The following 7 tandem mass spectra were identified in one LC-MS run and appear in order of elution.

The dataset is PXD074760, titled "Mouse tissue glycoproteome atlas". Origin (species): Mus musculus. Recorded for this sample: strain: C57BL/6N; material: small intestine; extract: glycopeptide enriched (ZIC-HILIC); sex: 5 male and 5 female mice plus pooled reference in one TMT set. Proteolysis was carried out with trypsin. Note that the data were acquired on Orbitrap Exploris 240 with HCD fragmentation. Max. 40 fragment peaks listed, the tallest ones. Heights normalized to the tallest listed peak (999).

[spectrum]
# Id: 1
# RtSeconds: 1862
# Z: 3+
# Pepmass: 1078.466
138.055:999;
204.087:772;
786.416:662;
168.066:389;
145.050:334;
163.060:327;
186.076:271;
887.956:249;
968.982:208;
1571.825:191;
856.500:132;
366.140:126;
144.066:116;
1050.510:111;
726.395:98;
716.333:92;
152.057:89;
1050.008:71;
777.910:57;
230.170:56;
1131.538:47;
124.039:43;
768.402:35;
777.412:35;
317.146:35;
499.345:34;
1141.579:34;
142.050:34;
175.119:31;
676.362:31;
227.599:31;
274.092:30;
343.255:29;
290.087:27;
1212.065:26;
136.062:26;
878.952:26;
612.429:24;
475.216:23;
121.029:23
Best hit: [+229.1629]-LGVIEDHSN[+1864.6342]R (90%)
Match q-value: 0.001 | Precursor neutral mass: 3232.376 Da
Ion assignments:
175.12  y1
343.26  b1
499.35  b3
612.43  b4
856.50  b6
138.06  ox HexNAc fragment
144.07  ox HexNAc fragment
168.07  ox HexNAc-2H2O
186.08  ox HexNAc-H2O
204.09  ox HexNAc
366.14  ox HexHexNAc
786.42  Y1++
887.96  Y2++
968.98  Y3++
1050.01  Y4++
1571.83  Y1
230.17  tag ion
1050.51  Y4++ isotope

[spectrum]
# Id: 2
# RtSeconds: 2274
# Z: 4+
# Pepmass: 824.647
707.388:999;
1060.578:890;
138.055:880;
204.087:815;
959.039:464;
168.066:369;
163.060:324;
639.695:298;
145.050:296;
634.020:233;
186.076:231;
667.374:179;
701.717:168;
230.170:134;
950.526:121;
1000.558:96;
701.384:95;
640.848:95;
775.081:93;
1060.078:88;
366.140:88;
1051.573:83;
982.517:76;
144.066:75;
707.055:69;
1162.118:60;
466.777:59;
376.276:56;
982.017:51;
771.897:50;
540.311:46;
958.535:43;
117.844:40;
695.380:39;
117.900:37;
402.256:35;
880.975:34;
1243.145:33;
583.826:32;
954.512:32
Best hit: [+229.1629]-K[+229.1629]SEEFSNFN[+1378.4757]K[+229.1629] (90%)
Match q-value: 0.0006 | Precursor neutral mass: 3294.559 Da
Ion assignments:
376.28  y1
402.26  b3++
466.78  b4++
540.31  b5++
583.83  b6++
640.85  b7++
138.06  ox HexNAc fragment
144.07  ox HexNAc fragment
168.07  ox HexNAc-2H2O
186.08  ox HexNAc-H2O
204.09  ox HexNAc
366.14  ox HexHexNAc
639.70  Y0+++
707.39  Y1+++
775.08  Y2+++
959.04  Y0++
1060.58  Y1++
1162.12  Y2++
1243.15  Y3++
230.17  tag ion

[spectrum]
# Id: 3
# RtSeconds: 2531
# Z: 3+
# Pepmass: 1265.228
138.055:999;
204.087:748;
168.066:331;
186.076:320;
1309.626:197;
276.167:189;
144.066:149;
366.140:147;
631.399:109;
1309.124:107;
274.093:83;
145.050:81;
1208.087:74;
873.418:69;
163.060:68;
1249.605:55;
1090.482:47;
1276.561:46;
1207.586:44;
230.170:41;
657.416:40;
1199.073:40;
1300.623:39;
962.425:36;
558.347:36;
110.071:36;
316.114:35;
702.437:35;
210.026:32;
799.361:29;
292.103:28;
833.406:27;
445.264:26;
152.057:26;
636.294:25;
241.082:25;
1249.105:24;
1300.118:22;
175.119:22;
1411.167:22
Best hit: [+229.1629]-SQLVNETHWQYYGTSDTR plus an N-glycan near 1379 Da; its composition is open, taking the precursor as the M+1 isotope peak (90%)
Precursor neutral mass: 3792.662 Da
Ion assignments:
175.12  y1
276.17  y2
636.29  y6
799.36  y7
962.43  y8
1090.48  y9
1276.56  y10
445.26  b2
558.35  b3
657.42  b4
138.06  ox HexNAc fragment
144.07  ox HexNAc fragment
168.07  ox HexNAc-2H2O
186.08  ox HexNAc-H2O
204.09  ox HexNAc
366.14  ox HexHexNAc
1207.59  Y0++
1309.12  Y1++
110.07  H immonium
230.17  tag ion
1208.09  Y0++ isotope
1309.63  Y1++ isotope

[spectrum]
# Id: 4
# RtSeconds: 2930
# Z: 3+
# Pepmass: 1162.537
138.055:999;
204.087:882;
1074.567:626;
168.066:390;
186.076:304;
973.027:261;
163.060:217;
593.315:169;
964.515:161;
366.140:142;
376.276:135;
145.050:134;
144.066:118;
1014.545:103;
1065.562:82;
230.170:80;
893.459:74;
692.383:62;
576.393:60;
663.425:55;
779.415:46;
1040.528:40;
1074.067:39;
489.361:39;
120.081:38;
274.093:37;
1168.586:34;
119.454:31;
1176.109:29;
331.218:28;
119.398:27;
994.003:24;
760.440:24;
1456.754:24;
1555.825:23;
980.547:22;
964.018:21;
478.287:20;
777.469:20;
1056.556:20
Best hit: [+229.1629]-TFDVSNFQNSSIK[+229.1629], glycosylated (about 1541 Da of glycan, composition uncertain) (90%)
Precursor neutral mass: 3484.589 Da
Ion assignments:
376.28  y1
489.36  y2
576.39  y3
663.43  y4
777.47  y5
331.22  b1
478.29  b2
593.32  b3
692.38  b4
779.42  b5
893.46  b6
1040.53  b7
1168.59  b8
760.44  y5-NH3
138.06  ox HexNAc fragment
144.07  ox HexNAc fragment
168.07  ox HexNAc-2H2O
186.08  ox HexNAc-H2O
204.09  ox HexNAc
366.14  ox HexHexNAc
973.03  Y0++
1074.57  Y1++
1176.11  Y2++
120.08  F immonium
230.17  tag ion

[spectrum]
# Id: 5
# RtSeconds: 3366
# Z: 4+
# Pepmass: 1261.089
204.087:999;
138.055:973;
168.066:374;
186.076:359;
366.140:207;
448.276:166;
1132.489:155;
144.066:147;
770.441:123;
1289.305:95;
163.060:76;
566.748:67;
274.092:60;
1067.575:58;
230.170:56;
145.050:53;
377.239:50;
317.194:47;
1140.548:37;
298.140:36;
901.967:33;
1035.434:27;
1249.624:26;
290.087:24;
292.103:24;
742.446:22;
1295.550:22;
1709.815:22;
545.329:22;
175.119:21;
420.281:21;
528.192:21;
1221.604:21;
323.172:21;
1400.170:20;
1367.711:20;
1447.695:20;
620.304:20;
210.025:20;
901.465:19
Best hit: [+229.1629]-FAPPQPAEPWSSVK[+229.1629]NATTYPPMC[+57.0215]SQDAAR, glycosylated (about 1379 Da of glycan, composition uncertain) (90%)
Precursor neutral mass: 5040.327 Da
Ion assignments:
175.12  y1
317.19  y3
1035.43  y9
1132.49  y10
566.75  y10++
1295.55  y11
377.24  b1
448.28  b2
545.33  b3
770.44  b5
1067.58  b8
420.28  a2
742.45  a5
138.06  ox HexNAc fragment
144.07  ox HexNAc fragment
168.07  ox HexNAc-2H2O
186.08  ox HexNAc-H2O
204.09  ox HexNAc
366.14  ox HexHexNAc
528.19  ox Hex2HexNAc
1221.60  Y0+++
1289.31  Y1+++
298.14  internal-PAE
323.17  internal-PPQ
620.30  internal-PPQPAE
230.17  tag ion

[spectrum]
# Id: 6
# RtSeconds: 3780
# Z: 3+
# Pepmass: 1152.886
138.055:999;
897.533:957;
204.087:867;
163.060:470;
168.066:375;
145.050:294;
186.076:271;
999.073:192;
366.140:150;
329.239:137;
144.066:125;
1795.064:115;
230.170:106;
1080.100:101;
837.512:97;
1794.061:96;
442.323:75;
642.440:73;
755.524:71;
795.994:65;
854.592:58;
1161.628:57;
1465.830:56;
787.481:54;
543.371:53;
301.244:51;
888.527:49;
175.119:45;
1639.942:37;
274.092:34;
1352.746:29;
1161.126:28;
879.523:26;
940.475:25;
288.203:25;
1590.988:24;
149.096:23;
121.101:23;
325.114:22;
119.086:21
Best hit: [+229.1629]-VITVLVANYTLR with an N-glycan of about 1865 Da, composition not settled, taking the precursor as the M+1 isotope peak (90%)
Precursor neutral mass: 3455.636 Da
Ion assignments:
175.12  y1
288.20  y2
329.24  b1
442.32  b2
543.37  b3
642.44  b4
755.52  b5
854.59  b6
301.24  a1
138.06  ox HexNAc fragment
144.07  ox HexNAc fragment
168.07  ox HexNAc-2H2O
186.08  ox HexNAc-H2O
204.09  ox HexNAc
366.14  ox HexHexNAc
795.99  Y0++
897.53  Y1++
999.07  Y2++
1080.10  Y3++
1161.13  Y4++
1590.99  Y0
1794.06  Y1
230.17  tag ion
1161.63  Y4++ isotope
1795.06  Y1 isotope

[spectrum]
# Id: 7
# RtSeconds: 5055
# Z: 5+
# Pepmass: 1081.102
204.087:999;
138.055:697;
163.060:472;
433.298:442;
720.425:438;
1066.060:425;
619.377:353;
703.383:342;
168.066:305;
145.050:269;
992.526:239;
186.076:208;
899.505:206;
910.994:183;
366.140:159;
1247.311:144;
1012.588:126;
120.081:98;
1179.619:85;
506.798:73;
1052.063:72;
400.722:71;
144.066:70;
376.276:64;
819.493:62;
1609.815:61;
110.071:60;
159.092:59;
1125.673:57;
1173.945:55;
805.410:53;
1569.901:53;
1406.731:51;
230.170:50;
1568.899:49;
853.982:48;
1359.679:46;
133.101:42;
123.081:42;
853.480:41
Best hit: [+229.1629]-ALSSDPVIIGC[+57.0215]LIHDYFPSGTMN[+1864.6342]VTWGK[+229.1629] (90%)
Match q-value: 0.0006 | Precursor neutral mass: 5400.474 Da
Ion assignments:
376.28  y1
433.30  y2
619.38  y3
720.43  y4
819.49  y5
1406.73  y11
703.38  b5
899.51  b7
1012.59  b8
1125.67  b9
1568.90  b13
853.48  b14++
910.99  b15++
992.53  b16++
1066.06  b17++
1359.68  b23++
1609.82  y27-H2O++
138.06  ox HexNAc fragment
144.07  ox HexNAc fragment
168.07  ox HexNAc-2H2O
186.08  ox HexNAc-H2O
204.09  ox HexNAc
366.14  ox HexHexNAc
1179.62  Y0+++
1247.31  Y1+++
110.07  H immonium
120.08  F immonium
159.09  W immonium
230.17  tag ion
853.98  b14++ isotope
1569.90  b13 isotope